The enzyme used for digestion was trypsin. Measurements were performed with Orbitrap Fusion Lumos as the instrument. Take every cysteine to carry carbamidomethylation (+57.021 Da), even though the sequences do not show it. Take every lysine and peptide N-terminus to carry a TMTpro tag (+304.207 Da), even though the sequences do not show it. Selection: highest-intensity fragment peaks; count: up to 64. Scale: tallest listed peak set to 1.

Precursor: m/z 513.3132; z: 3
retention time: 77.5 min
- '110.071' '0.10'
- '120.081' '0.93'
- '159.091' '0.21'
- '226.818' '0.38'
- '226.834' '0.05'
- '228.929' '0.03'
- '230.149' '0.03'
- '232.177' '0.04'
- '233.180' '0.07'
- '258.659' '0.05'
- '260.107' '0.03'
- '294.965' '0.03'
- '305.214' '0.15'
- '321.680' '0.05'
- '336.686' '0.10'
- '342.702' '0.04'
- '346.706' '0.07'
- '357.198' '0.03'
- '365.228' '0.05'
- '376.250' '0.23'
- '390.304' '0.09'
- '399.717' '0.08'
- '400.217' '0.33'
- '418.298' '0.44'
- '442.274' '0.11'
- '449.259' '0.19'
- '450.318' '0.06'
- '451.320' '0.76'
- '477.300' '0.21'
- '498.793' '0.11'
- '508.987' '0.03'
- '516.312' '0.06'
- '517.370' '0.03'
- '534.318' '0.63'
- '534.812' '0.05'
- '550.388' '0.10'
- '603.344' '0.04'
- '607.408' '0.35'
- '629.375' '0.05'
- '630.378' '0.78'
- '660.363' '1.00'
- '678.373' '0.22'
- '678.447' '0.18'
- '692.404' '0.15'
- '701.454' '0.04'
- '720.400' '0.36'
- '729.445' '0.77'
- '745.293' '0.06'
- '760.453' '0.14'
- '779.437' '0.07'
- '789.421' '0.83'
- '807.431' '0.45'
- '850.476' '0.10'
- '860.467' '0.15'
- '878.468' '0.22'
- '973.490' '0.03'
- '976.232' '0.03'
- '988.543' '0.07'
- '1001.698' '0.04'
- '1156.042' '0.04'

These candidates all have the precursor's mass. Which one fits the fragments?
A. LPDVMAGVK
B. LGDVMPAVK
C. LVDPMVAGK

Choice A, LPDVMAGVK.

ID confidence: 99%
What each peak is: 630.38 -> b3+, 729.45 -> b4+, 451.32 -> y1+, 418.30 -> b1+, 607.41 -> y3+, 678.45 -> y4+, 305.21 -> tag ion, 550.39 -> y2+, 390.30 -> a1+, 988.54 -> b7+, 701.45 -> a4+, 260.11 -> int(MAG)